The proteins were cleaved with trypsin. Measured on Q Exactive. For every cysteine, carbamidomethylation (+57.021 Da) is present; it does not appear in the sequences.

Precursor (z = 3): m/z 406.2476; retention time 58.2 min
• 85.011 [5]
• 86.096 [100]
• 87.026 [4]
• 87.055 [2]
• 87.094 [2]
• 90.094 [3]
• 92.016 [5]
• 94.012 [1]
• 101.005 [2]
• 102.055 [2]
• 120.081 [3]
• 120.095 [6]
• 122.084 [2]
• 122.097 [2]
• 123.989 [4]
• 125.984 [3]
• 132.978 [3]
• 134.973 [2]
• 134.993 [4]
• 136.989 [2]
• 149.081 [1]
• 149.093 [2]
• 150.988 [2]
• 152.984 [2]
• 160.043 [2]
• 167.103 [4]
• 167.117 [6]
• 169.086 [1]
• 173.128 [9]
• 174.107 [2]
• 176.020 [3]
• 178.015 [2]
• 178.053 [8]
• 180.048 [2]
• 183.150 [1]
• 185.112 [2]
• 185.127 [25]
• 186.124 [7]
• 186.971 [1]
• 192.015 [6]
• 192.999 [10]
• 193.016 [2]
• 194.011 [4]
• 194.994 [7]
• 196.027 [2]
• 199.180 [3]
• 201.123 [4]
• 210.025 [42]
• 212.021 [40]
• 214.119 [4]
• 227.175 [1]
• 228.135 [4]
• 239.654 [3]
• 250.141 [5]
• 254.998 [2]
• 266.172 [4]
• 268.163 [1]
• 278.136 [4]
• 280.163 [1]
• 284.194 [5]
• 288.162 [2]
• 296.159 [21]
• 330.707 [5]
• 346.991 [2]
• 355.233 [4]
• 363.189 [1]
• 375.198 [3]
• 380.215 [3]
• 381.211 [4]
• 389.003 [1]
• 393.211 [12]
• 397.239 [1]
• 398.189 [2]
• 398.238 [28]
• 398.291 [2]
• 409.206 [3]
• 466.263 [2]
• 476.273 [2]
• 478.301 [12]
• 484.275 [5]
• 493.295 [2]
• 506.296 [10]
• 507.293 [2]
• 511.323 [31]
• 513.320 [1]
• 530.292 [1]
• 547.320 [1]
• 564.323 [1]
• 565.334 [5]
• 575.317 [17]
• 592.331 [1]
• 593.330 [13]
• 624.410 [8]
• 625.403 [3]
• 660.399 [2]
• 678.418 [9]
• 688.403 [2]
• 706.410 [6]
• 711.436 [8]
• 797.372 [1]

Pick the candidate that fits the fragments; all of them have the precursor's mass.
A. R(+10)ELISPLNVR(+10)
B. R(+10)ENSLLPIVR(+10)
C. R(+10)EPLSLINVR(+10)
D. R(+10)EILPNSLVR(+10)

Answer: C (R(+10)EPLSLINVR(+10)).

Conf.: 0.99
Assignments: y1 = 185.13, y2 = 284.19, y3 = 398.24, y4 = 511.32, y5 = 624.41, y6 = 711.44, b2 = 296.16, b3 = 393.21, b4 = 506.30, b5 = 593.33, b6 = 706.41, y1-H2O = 167.12, y3-NH3 = 381.21, b3-H2O = 375.20, b5-H2O = 575.32, b5-H2O++ = 288.16, b6-H2O = 688.40, a2 = 268.16, a4 = 478.30, a5 = 565.33, a6 = 678.42, int LS-CO = 173.13, int NV-CO = 186.12, int LI-CO = 199.18, int LS = 201.12, int NV = 214.12, int LI = 227.18, int IN = 228.14, immonium L/I = 86.10, immonium N = 87.06, immonium E = 102.06